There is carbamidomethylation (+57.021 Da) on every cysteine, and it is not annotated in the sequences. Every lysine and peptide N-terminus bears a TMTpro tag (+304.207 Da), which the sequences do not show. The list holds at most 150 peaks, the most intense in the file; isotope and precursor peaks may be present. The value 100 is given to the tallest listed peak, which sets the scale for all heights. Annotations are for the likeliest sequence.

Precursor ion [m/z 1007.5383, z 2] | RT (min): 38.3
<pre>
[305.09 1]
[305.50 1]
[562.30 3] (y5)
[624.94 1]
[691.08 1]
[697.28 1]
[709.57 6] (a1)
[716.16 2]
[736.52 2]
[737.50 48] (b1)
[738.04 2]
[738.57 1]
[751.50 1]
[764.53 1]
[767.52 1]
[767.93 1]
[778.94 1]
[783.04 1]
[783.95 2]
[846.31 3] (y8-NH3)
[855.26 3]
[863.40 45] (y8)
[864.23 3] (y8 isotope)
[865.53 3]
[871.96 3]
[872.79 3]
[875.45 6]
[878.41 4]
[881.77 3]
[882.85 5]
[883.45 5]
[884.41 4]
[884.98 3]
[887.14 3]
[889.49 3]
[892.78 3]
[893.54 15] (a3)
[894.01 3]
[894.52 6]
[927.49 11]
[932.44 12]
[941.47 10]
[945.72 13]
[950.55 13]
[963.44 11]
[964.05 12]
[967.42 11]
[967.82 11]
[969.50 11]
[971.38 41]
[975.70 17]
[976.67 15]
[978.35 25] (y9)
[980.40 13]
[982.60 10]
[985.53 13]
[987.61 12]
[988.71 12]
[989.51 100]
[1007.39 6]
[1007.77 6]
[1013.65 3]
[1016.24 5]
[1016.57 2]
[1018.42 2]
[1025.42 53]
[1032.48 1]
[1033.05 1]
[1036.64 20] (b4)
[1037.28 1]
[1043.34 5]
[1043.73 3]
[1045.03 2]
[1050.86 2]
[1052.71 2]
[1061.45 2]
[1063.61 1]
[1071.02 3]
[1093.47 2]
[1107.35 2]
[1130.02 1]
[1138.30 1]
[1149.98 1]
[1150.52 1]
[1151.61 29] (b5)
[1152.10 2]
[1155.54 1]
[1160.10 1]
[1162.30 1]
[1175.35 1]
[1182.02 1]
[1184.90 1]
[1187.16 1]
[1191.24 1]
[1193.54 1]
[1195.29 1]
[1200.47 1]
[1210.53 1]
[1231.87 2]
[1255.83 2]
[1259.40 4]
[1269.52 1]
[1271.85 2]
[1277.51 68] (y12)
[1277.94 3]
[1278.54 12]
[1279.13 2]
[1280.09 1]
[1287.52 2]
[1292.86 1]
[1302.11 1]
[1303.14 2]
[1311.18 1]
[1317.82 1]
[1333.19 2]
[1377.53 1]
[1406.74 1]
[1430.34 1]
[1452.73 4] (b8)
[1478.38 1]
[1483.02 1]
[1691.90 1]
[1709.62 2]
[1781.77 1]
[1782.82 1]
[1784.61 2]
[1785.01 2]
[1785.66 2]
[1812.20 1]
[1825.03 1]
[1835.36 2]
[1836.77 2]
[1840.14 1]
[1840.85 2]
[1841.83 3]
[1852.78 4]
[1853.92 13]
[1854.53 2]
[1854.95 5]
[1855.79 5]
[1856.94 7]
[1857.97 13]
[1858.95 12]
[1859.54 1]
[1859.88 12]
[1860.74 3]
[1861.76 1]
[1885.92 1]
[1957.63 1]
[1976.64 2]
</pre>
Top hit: KPSDDATEQTTGR
Confidence in the match: 90%
Modifications: only the fixed ones | Monoisotopic mass: 2013.0624 Da | Bonds covered: 4 of 12 | Organism: Streptomyces formicae | Residues the ladder does not order: P2-D4, A6-E8, Q9-R13

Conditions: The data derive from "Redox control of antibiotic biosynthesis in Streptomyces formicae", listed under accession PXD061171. Sample species: Streptomyces formicae. Recorded for this sample: material: whole-cell biomass; medium: SFM agar; time: 5 days growth. Digestion protease: trypsin. The mass spectrometer used was Orbitrap Eclipse, with CID as the fragmentation method. The fragment scans are low resolution (about ±0.5 m/z).